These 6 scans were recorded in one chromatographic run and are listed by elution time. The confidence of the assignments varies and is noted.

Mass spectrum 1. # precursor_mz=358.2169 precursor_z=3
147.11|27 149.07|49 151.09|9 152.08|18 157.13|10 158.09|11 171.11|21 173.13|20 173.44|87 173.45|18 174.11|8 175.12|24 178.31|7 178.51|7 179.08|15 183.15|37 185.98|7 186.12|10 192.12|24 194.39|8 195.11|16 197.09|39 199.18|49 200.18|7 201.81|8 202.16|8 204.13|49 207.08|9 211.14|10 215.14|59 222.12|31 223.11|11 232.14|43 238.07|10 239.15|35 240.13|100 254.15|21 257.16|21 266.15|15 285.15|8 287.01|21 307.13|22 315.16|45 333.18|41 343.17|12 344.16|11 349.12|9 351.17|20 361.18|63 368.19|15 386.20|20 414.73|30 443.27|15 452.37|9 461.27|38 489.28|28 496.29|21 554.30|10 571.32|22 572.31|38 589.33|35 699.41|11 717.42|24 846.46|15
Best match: LLEKQKEGK
Conf.: high
Other candidates: none
Chemical formula: C47H85N13O15
Backbone bonds with an ion: 7 of 8
Taxon: Clostridioides difficile
Peaks accounted for:
147.11|27[y1] 149.07|49[unassigned] 151.09|9[unassigned] 152.08|18[unassigned] 157.13|10[unassigned] 158.09|11[unassigned] 171.11|21[unassigned] 173.13|20[unassigned] 173.44|87[unassigned] 173.45|18[unassigned] 174.11|8[unassigned] 175.12|24[unassigned] 178.31|7[unassigned] 178.51|7[unassigned] 179.08|15[unassigned] 183.15|37[unassigned] 185.98|7[unassigned] 186.12|10[y2-H2O] 192.12|24[unassigned] 194.39|8[unassigned] 195.11|16[unassigned] 197.09|39[unassigned] 199.18|49[a2] 200.18|7[unassigned] 201.81|8[unassigned] 202.16|8[unassigned] 204.13|49[y2] 207.08|9[unassigned] 211.14|10[unassigned] 215.14|59[unassigned] 222.12|31[unassigned] 223.11|11[unassigned] 232.14|43[unassigned] 238.07|10[unassigned] 239.15|35[unassigned] 240.13|100[unassigned] 254.15|21[unassigned] 257.16|21[unassigned] 266.15|15[unassigned] 285.15|8[unassigned] 287.01|21[unassigned] 307.13|22[unassigned] 315.16|45[y3-H2O] 333.18|41[y3] 343.17|12[unassigned] 344.16|11[unassigned] 349.12|9[unassigned] 351.17|20[unassigned] 361.18|63[unassigned] 368.19|15[EKQ-H2O internal] 386.20|20[EKQ internal] 414.73|30[y7-H2O^2] 443.27|15[y4-H2O] 452.37|9[unassigned] 461.27|38[y4] 489.28|28[unassigned] 496.29|21[unassigned] 554.30|10[unassigned] 571.32|22[y5-H2O] 572.31|38[y5-NH3] 589.33|35[y5] 699.41|11[y6-H2O] 717.42|24[y6] 846.46|15[y7]

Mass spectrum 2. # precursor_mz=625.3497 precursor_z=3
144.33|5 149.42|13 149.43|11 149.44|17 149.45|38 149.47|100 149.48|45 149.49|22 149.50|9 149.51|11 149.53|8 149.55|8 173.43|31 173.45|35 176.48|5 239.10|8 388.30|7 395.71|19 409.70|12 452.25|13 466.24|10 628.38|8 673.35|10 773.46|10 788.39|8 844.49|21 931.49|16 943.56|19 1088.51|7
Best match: FGHKNYALVAQQELKK
Conf.: fairly high
Other candidates: none
Chemical formula: C86H136N24O23
Backbone bonds with an ion: 5 of 15
Taxon: Clostridioides difficile
Peaks accounted for:
144.33|5[unassigned] 149.42|13[unassigned] 149.43|11[unassigned] 149.44|17[unassigned] 149.45|38[unassigned] 149.47|100[unassigned] 149.48|45[unassigned] 149.49|22[unassigned] 149.50|9[unassigned] 149.51|11[unassigned] 149.53|8[unassigned] 149.55|8[unassigned] 173.43|31[unassigned] 173.45|35[unassigned] 176.48|5[unassigned] 239.10|8[unassigned] 388.30|7[y3] 395.71|19[unassigned] 409.70|12[b7^2] 452.25|13[b4-H2O] 466.24|10[b8^2] 628.38|8[unassigned] 673.35|10[unassigned] 773.46|10[y6] 788.39|8[unassigned] 844.49|21[y7] 931.49|16[b8] 943.56|19[y8] 1088.51|7[unassigned]

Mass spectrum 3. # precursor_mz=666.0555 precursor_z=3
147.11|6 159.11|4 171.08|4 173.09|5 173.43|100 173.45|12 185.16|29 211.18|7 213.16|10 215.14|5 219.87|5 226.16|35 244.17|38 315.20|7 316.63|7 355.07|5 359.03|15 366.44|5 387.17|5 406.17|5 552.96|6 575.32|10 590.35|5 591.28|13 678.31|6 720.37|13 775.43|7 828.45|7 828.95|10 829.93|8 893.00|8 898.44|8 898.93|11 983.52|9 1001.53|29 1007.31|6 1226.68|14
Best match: unassigned

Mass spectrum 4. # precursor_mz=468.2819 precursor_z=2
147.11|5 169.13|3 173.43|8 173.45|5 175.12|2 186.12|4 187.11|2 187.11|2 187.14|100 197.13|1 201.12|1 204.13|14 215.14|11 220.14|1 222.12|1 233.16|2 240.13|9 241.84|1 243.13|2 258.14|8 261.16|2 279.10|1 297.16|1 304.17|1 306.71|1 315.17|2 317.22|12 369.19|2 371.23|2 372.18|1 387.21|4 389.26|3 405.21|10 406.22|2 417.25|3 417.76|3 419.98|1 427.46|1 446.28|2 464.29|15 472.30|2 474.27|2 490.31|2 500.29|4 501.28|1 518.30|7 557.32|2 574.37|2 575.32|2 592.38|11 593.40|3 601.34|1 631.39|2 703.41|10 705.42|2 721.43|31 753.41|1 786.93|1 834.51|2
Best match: TIEKFLGK
Conf.: high
Other candidates: none
Chemical formula: C44H74N10O12
Backbone bonds with an ion: 7 of 7
Taxon: Clostridioides difficile
Peaks accounted for:
147.11|5[y1] 169.13|3[unassigned] 173.43|8[unassigned] 173.45|5[unassigned] 175.12|2[unassigned] 186.12|4[y2-H2O] 187.11|2[y2-NH3] 187.11|2[unassigned] 187.14|100[a2] 197.13|1[b2-H2O] 201.12|1[unassigned] 204.13|14[y2] 215.14|11[b2] 220.14|1[unassigned] 222.12|1[unassigned] 233.16|2[FL-CO internal] 240.13|9[EK-H2O internal] 241.84|1[unassigned] 243.13|2[IE internal] 258.14|8[EK internal] 261.16|2[FL internal] 279.10|1[unassigned] 297.16|1[unassigned] 304.17|1[unassigned] 306.71|1[unassigned] 315.17|2[unassigned] 317.22|12[y3] 369.19|2[unassigned] 371.23|2[IEK internal] 372.18|1[unassigned] 387.21|4[EKF-H2O internal] 389.26|3[KFL internal] 405.21|10[EKF internal] 406.22|2[unassigned] 417.25|3[unassigned] 417.76|3[y7^2] 419.98|1[unassigned] 427.46|1[unassigned] 446.28|2[y4-H2O] 464.29|15[y4] 472.30|2[unassigned] 474.27|2[unassigned] 490.31|2[unassigned] 500.29|4[unassigned] 501.28|1[unassigned] 518.30|7[IEKF internal] 557.32|2[unassigned] 574.37|2[unassigned] 575.32|2[unassigned] 592.38|11[y5] 593.40|3[unassigned] 601.34|1[b5-H2O] 631.39|2[unassigned] 703.41|10[y6-H2O] 705.42|2[unassigned] 721.43|31[y6] 753.41|1[unassigned] 786.93|1[unassigned] 834.51|2[y7]

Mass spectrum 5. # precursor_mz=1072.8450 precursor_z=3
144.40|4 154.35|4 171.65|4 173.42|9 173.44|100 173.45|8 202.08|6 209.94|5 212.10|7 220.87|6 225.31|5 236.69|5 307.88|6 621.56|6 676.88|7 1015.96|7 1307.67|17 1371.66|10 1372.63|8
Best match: no peptide assigned

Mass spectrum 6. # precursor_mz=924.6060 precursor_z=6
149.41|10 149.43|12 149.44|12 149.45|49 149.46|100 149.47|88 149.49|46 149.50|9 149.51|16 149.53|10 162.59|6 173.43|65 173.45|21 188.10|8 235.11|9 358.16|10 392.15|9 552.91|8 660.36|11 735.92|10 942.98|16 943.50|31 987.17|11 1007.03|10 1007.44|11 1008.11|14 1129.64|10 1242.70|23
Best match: unassigned

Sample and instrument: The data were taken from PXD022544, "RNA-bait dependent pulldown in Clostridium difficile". Species of origin: Clostridioides difficile 630. Sample details: strain: 630; material: cell lysate; extract: RNA-bait pull-down eluate (streptavidin beads). Digestion of the proteins employed trypsin. Instrument and fragmentation method: Orbitrap Fusion, HCD.